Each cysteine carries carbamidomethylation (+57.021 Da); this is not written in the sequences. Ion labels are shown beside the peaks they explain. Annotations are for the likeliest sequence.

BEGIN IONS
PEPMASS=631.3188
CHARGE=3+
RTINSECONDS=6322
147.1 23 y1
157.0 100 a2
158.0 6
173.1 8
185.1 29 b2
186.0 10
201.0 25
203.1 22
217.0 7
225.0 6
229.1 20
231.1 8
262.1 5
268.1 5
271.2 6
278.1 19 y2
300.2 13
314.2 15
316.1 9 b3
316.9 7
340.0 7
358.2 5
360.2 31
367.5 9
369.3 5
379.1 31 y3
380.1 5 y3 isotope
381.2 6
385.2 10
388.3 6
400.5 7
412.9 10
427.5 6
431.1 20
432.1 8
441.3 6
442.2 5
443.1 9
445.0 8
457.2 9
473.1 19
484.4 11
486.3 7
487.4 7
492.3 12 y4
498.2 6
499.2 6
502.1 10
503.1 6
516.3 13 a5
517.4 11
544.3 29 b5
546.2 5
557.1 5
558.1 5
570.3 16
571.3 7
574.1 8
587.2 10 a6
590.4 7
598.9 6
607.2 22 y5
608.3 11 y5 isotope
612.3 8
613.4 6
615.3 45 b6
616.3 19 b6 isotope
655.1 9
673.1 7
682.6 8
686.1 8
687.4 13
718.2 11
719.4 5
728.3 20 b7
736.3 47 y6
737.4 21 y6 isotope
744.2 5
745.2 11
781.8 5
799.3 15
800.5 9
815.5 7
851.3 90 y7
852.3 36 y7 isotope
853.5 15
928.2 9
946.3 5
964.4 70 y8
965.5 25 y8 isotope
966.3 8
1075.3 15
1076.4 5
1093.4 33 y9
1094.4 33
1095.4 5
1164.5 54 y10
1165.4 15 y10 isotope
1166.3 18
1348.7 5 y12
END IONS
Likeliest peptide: AIMVEAIAELDEDLTMK
Chance of being right: 99%
Runners-up: -
Mods: none
Theoretical neutral mass: 1890.9319 Da
Error: +1.4 ppm
Intensity explained: 53%
From protein: Elongation factor G (fusA, D6GR12)
Protein positions: 212-228
Neutral mass: 1890.935 Da
Order taken from the database: A1-I2, V4-E5

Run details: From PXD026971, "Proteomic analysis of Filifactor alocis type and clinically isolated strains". Species sampled: Filifactor alocis. Sample details: material: cells; medium: fastidious anaerobe agar; time: 3 days; extract: tryptic digest (PreOmics iST). The peptides come from proteins digested with trypsin. Fragmentation by HCD; spectra measured on Orbitrap Fusion. Low-resolution MS/MS; allow 0.5 m/z on fragment masses.